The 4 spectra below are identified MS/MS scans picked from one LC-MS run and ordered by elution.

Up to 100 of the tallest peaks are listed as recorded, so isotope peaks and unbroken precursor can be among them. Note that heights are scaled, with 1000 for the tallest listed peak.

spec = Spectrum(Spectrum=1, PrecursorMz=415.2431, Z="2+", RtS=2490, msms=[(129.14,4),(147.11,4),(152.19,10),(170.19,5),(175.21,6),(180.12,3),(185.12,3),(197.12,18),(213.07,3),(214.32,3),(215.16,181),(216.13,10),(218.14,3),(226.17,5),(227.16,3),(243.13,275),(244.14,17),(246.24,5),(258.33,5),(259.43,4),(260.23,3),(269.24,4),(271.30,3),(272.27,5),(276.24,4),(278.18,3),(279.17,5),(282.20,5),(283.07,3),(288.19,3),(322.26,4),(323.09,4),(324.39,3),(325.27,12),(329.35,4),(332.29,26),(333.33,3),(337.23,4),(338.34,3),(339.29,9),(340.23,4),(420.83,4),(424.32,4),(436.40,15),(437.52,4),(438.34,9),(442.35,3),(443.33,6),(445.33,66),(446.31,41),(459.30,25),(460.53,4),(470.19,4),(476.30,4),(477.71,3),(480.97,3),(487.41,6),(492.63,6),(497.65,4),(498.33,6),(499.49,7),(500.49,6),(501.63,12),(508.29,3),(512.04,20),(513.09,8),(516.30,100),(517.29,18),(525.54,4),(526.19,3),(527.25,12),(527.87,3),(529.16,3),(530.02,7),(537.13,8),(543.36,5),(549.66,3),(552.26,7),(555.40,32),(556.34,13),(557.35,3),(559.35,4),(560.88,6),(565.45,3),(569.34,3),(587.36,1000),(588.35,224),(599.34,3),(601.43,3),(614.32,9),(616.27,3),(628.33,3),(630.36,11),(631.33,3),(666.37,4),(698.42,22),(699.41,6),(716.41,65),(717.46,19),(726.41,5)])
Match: LEAAINAK [probable]
Theoretical neutral mass: 828.4705 Da
Error: +1.4 ppm
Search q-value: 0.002
Organism: Bdellovibrio bacteriovorus
Peak identities:
147.11  y1
218.14  y2
516.30  y5
587.36  y6
716.41  y7
243.13  b2
666.37  b7-NH3

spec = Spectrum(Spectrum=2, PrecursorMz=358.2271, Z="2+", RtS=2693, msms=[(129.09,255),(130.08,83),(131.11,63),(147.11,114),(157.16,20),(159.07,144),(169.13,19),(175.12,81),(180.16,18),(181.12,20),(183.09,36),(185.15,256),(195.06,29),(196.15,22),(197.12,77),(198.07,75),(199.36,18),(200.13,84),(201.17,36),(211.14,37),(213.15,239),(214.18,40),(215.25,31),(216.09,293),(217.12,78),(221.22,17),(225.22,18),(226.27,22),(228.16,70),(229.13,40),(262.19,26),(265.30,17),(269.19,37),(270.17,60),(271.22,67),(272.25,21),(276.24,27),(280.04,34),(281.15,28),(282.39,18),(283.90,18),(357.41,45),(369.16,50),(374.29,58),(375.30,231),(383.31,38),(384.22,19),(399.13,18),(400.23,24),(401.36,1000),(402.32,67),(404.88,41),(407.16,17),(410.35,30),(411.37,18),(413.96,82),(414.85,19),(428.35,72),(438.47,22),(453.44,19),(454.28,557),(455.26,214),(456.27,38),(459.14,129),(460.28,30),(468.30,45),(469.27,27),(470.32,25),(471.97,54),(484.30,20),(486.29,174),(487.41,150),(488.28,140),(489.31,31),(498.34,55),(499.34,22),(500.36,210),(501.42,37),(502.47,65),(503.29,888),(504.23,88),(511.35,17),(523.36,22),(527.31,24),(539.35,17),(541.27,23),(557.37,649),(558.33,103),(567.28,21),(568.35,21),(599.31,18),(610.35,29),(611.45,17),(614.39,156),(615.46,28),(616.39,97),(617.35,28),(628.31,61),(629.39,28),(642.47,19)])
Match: TGGVILR [probable]
Theoretical neutral mass: 714.4388 Da
Error: +1.1 ppm
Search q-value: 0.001
Peak identities:
175.12  y1
500.36  y4
557.37  y5
614.39  y6
159.07  b2
216.09  b3

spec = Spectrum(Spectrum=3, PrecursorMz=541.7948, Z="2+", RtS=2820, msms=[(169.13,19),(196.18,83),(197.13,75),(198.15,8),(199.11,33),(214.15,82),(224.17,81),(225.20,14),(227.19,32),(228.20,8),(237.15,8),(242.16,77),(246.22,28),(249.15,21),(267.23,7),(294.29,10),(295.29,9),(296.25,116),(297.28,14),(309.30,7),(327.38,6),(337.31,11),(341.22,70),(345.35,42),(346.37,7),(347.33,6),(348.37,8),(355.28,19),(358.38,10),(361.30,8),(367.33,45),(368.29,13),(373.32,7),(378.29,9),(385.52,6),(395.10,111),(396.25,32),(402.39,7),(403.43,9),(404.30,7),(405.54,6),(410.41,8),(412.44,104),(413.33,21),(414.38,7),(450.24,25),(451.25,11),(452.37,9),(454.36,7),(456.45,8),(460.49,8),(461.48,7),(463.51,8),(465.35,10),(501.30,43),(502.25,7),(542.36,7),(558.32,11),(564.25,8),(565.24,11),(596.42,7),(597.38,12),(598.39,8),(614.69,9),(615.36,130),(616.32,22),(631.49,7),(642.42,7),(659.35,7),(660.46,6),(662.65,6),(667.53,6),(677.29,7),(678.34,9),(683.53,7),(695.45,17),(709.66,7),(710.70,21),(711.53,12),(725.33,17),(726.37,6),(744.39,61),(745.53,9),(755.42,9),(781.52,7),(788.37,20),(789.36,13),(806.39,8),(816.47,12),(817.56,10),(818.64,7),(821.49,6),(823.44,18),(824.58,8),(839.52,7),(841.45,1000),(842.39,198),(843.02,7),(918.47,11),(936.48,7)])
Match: QIPENPGTVK [probable]
Theoretical neutral mass: 1081.5768 Da
Error: -1.6 ppm
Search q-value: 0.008
Organism: Bdellovibrio bacteriovorus
Peak identities:
501.30  y5
615.36  y6
744.39  y7
841.45  y8
936.48  b9
726.37  y7-H2O
823.44  y8-H2O
450.24  b4-H2O
565.24  b5-NH3
918.47  b9-H2O
214.15  a2
451.25  b4-H2O isotope

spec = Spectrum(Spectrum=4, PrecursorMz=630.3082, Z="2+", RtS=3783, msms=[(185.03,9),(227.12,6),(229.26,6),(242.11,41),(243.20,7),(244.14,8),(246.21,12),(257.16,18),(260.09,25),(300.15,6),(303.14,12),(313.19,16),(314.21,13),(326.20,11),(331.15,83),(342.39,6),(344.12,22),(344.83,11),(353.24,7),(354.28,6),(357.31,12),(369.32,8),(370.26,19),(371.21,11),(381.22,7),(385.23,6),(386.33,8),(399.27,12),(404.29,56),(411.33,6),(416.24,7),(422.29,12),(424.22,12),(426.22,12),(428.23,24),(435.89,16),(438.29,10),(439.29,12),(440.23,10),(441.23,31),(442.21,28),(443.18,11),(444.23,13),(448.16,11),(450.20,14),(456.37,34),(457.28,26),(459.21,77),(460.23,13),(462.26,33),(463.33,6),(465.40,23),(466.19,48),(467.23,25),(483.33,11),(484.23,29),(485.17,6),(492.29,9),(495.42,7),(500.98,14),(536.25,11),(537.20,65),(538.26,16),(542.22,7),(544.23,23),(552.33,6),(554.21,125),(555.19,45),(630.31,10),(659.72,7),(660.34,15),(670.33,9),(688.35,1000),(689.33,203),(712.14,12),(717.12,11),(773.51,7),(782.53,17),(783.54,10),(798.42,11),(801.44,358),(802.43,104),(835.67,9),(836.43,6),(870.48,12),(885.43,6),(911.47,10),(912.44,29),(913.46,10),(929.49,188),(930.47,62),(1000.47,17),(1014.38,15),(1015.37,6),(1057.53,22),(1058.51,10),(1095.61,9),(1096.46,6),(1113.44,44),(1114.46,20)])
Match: DSGAQLPESEVK [secure]
Theoretical neutral mass: 1258.6041 Da
Error: -1.8 ppm
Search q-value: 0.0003
Organism: Bdellovibrio bacteriovorus
Peak identities:
462.26  y4
688.35  y6
801.44  y7
929.49  y8
1057.53  y10
260.09  b3
885.43  b9
444.23  y4-H2O
670.33  y6-H2O
911.47  y8-H2O
912.44  y8-NH3
1096.46  b11-NH3
630.31  parent(2+)
313.19  int. AQL
443.18  int. PESE
802.43  y7 isotope

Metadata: Conditions of this sample: organism: Bdellovibrio bacteriovorus; material: cells; extract: sucrose gradient top fraction (soluble cytosolic proteins); method: LTQ Orbitrap Velos, CID, 120 min stepped gradient. Protease: trypsin. Fragmentation by CID.